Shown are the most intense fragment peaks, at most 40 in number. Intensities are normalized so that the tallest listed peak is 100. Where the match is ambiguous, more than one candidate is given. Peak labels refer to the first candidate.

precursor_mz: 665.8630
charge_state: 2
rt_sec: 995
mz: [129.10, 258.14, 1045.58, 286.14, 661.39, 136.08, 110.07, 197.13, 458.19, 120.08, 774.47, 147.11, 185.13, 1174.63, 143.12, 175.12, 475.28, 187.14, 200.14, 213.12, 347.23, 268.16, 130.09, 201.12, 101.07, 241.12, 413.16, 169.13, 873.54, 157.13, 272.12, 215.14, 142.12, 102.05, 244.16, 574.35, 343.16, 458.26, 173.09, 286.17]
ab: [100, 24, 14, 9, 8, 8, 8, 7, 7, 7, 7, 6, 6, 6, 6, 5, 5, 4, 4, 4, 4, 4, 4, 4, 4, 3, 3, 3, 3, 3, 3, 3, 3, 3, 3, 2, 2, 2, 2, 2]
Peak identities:
147.11 → y1 +K
347.23 → y3 +SL
475.28 → y4 +Q
574.35 → y5 +V
661.39 → y6 +S
774.47 → y7 +I
873.54 → y8 +V
1045.58 → y10 +GD
1174.63 → y11 +E
286.14 → b2 +(cam)-VE
343.16 → b3 +G
458.19 → b4 +D
130.09 → y1-NH3
458.26 → y4-NH3
129.10 → a1
258.14 → a2
201.12 → internal IS
272.12 → internal GDV
101.07 → Imm-Q
102.05 → Imm-E
Proposed sequence: (cam)-VEGDVISVQSLK (prob. 85%); other (prob. 15%)
PTMs: carbamidomethylation on the N-terminus
Calculated mass: 1329.7140 Da
Mass error: -1.9 ppm
Intensity explained: 71%
Bonds covered: 10 of 11
Neutral mass: 1329.711 Da

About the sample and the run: Digest: trypsin. Setup: Q Exactive HF, HCD.